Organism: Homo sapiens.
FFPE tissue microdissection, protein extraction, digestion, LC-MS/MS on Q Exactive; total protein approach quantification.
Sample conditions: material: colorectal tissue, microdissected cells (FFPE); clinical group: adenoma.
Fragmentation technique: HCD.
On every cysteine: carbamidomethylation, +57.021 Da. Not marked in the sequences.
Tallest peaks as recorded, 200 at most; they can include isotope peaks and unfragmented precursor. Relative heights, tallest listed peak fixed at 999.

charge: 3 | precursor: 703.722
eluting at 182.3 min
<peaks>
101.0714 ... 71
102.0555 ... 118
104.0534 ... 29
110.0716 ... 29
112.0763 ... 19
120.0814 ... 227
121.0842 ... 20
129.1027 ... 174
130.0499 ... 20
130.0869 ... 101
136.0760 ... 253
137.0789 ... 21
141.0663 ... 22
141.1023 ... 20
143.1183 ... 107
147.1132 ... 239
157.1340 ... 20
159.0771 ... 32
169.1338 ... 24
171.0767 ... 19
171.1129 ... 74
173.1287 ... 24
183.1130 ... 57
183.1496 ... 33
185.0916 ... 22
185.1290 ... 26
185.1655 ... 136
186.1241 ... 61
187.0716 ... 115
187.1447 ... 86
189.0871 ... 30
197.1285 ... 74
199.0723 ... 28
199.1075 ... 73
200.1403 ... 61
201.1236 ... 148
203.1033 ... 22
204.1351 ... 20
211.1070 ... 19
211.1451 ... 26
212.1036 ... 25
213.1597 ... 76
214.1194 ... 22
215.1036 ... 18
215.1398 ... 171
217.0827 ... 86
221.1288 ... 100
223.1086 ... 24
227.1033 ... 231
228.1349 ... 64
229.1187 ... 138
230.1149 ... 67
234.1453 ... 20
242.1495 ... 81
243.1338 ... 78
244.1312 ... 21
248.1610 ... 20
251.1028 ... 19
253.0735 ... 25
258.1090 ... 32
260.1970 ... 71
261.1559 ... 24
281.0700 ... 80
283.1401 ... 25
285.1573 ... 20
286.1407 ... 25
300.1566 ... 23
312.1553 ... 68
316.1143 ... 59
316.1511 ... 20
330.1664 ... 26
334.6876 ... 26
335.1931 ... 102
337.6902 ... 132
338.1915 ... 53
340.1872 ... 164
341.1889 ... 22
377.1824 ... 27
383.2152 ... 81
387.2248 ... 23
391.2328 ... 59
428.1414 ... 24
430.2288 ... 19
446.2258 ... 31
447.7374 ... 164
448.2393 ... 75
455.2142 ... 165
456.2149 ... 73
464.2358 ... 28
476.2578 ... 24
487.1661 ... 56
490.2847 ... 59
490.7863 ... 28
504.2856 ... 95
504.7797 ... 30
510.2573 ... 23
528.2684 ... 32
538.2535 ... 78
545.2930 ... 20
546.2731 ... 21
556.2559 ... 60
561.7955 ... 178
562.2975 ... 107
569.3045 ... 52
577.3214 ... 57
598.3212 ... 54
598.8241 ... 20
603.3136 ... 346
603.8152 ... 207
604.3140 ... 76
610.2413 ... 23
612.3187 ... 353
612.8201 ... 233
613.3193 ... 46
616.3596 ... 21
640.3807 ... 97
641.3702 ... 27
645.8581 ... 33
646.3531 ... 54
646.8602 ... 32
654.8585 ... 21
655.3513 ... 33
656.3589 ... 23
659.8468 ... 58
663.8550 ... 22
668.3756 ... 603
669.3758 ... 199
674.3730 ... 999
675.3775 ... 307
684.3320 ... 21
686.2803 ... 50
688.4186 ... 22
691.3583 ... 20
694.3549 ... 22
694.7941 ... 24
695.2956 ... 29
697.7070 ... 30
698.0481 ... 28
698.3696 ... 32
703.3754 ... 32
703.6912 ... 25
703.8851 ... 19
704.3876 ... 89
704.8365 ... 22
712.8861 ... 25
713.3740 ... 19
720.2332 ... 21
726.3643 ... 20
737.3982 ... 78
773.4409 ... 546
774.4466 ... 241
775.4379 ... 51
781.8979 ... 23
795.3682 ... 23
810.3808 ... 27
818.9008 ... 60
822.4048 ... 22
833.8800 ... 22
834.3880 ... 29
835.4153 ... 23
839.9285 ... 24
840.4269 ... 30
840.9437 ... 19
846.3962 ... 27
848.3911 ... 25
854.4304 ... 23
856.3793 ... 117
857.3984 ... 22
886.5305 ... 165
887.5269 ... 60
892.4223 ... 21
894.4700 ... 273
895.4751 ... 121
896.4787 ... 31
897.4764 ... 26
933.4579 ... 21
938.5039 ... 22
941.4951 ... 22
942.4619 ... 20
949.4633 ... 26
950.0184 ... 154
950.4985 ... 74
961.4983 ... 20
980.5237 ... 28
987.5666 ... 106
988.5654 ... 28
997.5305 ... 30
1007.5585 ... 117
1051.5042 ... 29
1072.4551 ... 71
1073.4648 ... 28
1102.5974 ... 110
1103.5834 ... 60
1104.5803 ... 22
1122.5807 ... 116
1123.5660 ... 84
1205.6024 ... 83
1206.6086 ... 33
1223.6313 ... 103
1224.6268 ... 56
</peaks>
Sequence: PSDRLVPELDTIVPLESTK
Posterior probability: 99%
Matched intensity: 65%
Backbone bonds with an ion: 15 of 18
From protein: Propionyl-CoA carboxylase beta chain, mitochondrial (PCCB, P05166)
Position in protein: 294-312
Measured neutral mass: 2108.144 Da
Order not shown by the fragments: P1-S2, D3-L5
Ion assignments: immonium E at 102.0555, y1-H2O at 129.1027, y1-NH3 at 130.0869, y1 at 147.1132, VP-CO internal at 169.1338, ST-H2O internal at 171.0767, PL-CO internal at 183.1496, b2 at 185.0916, LV-CO internal at 185.1655, TI-CO internal at 187.1447, ST internal at 189.0871, VP internal at 197.1285, DT-H2O internal at 199.0723, PE-CO internal at 199.1075, LD-CO internal at 201.1236, PL internal at 211.1451, LV internal at 213.1597, TI internal at 215.1398, DT internal at 217.0827, PE internal at 227.1033, LD internal at 229.1187, EL internal at 243.1338, y2 at 248.1610, b5^2 at 285.1573, LDT-H2O internal at 312.1553, LDT internal at 330.1664, b6^2 at 334.6876, y3 at 335.1931, y6^2 at 337.6902, y6^2+i at 338.1915, PEL internal at 340.1872, PEL internal+i at 341.1889, b7^2 at 383.2152, y7^2 at 387.2248, y4-H2O at 446.2258, b8^2 at 447.7374, b8^2+i at 448.2393, PELD internal at 455.2142, PELD internal+i at 456.2149, y4 at 464.2358, b9^2 at 504.2856, PLEST internal at 528.2684, b10^2 at 561.7955, b10^2+i at 562.2975, b5 at 569.3045, y5 at 577.3214, b11-H2O^2 at 603.3136, b11-H2O^2+i at 603.8152, b11-H2O^2+2i at 604.3140, b11^2 at 612.3187, b11^2+i at 612.8201, b11^2+2i at 613.3193, a6 at 640.3807, b12-H2O^2 at 659.8468, y12-H2O^2 at 663.8550, b6 at 668.3756, b6+i at 669.3758, y6 at 674.3730, y6+i at 675.3775, y13-NH3^2 at 712.8861, y7 at 773.4409, y7+i at 774.4466, y8 at 886.5305, y8+i at 887.5269, b8 at 894.4700, b8+i at 895.4751, b8+2i at 896.4787, b8+3i at 897.4764, y9 at 987.5666, y9+i at 988.5654, b9 at 1007.5585, y10 at 1102.5974, b10 at 1122.5807, b11 at 1223.6313, b11+i at 1224.6268